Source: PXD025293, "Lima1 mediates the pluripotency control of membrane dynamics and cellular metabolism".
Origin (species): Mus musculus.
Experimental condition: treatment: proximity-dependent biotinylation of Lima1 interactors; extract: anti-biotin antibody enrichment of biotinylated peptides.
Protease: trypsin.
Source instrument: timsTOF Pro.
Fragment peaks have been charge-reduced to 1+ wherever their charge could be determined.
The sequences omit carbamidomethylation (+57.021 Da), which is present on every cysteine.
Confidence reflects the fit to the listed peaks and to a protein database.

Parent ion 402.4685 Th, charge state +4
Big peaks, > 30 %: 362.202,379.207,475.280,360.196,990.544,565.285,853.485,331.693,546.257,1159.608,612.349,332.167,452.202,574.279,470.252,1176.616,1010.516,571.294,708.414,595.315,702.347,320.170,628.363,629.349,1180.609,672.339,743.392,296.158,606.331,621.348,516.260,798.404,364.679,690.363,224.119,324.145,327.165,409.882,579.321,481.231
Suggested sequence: VM(ox)ALWHQLHINTK
How sure: high
Share of listed intensity explained: 38%
Backbone bonds with an ion: 6 of 12
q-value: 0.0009
Source protein: Microtubule-actin cross-linking factor 1, isoforms 1/2/3/4 (Macf1, Q9QXZ0)
Residues: 943-955
Order not fixed by the main ion series: V1-L4, Q7-L8, N11-K13
Fragment annotation: y3 = 362.202, internal-HQL = 379.207, internal-WHQ = 452.202, y4 = 475.280, internal-LWHQ = 565.285, y5-17 = 595.315, y5 = 612.349, y7 = 853.485, y8 = 990.544, y9-17 = 1159.608, y9 = 1176.616